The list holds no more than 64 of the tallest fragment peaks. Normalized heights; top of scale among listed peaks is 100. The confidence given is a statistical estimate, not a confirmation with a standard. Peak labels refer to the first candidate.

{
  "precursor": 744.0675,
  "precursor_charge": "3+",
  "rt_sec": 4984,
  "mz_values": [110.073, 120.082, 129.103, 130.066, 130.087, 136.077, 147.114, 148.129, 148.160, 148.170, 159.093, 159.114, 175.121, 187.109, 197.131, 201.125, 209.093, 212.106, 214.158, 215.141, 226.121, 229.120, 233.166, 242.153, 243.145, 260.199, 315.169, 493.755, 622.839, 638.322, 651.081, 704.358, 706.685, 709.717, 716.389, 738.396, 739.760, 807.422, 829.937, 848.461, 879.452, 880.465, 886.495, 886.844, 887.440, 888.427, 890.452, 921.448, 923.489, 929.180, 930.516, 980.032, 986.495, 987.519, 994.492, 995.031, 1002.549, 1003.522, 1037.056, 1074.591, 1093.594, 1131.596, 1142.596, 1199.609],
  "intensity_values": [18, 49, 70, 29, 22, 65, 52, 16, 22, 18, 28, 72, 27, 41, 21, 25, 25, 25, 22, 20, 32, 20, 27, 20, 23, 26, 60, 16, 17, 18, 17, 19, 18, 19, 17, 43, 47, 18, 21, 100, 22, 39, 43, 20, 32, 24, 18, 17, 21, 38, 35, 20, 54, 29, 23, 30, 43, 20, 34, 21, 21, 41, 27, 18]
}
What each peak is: 147.114: y1 +K, 260.199: y2 +L, 1002.549: y9, 1131.596: y10 +E, 622.839: y11++ +L, 829.937: y14++ +WEV, 880.465: y15++ +T, 243.145: b2 +NK, 887.440: b7, 986.495: b8 +V, 493.755: b8++, 129.103: y1-H2O, 130.087: y1-NH3, 226.121: b2-NH3, 738.396: precursor-NH3+++, 159.093: immonium W
Proposed sequence: NKEVTWEVLEGEVEKEALK
ID confidence: 99%
Competing matches: none
Calculated monoisotopic mass: 2229.1529 Da
Matched intensity: 29%
Backbone bonds with an ion: 9 of 18
Source protein: Lupus La protein (SSB, P05455)
Residues: 298-316
Observed mass: 2229.181 Da
Stretches of unproven order: N1-K2, E3-V4, W6-E7, G11-A17

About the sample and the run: The sample was sourced from Homo sapiens. The protease used was trypsin. Fragmentation: HCD; instrument: Orbitrap Fusion.